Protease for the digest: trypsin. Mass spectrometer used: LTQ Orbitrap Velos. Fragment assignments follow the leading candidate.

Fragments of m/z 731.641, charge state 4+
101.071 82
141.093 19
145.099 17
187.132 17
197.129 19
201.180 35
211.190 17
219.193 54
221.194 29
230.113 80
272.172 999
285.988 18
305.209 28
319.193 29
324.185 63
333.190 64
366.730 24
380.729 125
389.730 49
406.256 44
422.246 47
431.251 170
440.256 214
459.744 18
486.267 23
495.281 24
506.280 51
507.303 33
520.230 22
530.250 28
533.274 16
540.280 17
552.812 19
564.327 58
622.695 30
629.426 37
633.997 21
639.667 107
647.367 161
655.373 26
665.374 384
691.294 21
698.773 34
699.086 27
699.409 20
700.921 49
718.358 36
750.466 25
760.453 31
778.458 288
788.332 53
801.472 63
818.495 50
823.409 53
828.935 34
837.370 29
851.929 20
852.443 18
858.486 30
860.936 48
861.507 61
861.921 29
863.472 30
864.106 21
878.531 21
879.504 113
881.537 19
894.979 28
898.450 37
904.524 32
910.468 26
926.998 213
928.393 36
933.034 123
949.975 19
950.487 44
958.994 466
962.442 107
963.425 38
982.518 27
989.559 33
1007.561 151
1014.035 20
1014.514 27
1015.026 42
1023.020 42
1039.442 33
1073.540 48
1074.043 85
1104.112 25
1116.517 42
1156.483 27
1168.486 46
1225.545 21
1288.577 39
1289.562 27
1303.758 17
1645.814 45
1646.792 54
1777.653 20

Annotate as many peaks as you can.
- 272.172: y2
- 718.358: y6
- 962.442: y8
- 530.250: y9 2+
- 1116.517: y10
- 1288.577: y12
- 860.936: y13 2+
- 910.468: y14 2+
- 958.994: y15 2+
- 639.667: y15 3+
- 1023.020: y16 2+
- 1073.540: y17 2+
- 406.256: b1
- 507.303: b2
- 564.327: b3
- 665.374: b4
- 778.458: b5
- 879.504: b6
- 1007.561: b7
- 818.495: b10 2+
- 904.524: b12 2+
- 933.034: b13 2+
- 828.935: y13-CH4SO 2+
- 851.929: y13-H2O 2+
- 926.998: y15-CH4SO 2+
- 949.975: y15-H2O 2+
- 950.487: y15-NH3 2+
- 1014.035: y16-H2O 2+
- 1014.514: y16-NH3 2+
- 647.367: b4-H2O
- 760.453: b5-H2O
- 861.507: b6-H2O
- 989.559: b7-H2O
- 750.466: a5
- 197.129: PV internal
- 230.113: TQ internal
- 629.426: PVK[iTRAQ8plex] internal
- 801.472: PVK[iTRAQ8plex]GD internal
- 101.071: Imm-Q
- 305.209: tag ion
- 1074.043: y17 2+ isotope

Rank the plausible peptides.
  [iTRAQ8plex]-TTGTITQPVK[iTRAQ8plex]GDGPPM[Oxidation]AM[Oxidation]IDPR (99%)